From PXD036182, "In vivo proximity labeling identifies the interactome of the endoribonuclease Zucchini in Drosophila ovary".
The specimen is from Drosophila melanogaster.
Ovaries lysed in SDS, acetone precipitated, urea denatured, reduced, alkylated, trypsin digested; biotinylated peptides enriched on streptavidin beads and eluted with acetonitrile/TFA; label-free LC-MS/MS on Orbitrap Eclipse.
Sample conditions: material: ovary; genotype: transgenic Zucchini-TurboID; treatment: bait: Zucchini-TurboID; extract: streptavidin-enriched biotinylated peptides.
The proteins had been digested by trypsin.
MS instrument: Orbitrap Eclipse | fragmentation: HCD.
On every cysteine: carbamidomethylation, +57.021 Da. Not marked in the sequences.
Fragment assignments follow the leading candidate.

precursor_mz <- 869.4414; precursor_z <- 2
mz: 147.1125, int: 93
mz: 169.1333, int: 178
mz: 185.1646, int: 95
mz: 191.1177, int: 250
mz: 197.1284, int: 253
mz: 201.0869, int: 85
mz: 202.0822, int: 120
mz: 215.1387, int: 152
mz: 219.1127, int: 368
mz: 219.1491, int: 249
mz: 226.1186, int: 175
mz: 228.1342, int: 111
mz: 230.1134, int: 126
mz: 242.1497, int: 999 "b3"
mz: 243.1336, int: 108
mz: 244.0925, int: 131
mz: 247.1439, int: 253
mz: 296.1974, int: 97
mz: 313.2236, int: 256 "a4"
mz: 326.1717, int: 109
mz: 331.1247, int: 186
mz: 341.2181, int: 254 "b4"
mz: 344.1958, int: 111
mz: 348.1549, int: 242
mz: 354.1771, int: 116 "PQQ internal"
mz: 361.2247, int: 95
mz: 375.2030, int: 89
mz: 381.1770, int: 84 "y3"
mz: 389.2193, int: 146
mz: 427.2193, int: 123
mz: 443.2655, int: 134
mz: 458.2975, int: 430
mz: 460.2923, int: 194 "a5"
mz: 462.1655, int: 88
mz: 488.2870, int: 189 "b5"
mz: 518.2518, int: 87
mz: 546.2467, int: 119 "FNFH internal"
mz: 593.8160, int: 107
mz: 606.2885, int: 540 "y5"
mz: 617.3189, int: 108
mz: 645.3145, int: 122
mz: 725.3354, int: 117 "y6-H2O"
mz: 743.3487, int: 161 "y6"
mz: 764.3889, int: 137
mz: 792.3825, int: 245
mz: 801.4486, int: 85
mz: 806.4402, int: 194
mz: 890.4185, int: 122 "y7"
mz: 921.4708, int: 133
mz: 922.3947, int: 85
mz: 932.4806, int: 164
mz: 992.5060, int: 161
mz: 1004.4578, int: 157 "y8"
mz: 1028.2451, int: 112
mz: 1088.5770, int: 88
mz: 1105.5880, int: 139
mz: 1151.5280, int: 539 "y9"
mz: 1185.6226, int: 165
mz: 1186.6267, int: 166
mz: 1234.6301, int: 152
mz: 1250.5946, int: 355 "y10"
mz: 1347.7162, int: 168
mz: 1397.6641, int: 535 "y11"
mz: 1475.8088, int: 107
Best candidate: AGLVFVFNFHPQQSF [0.99]
Modified residues: none
Molecular formula: C85H116N20O20
Error: +0.4 ppm
Intensity explained: 39%
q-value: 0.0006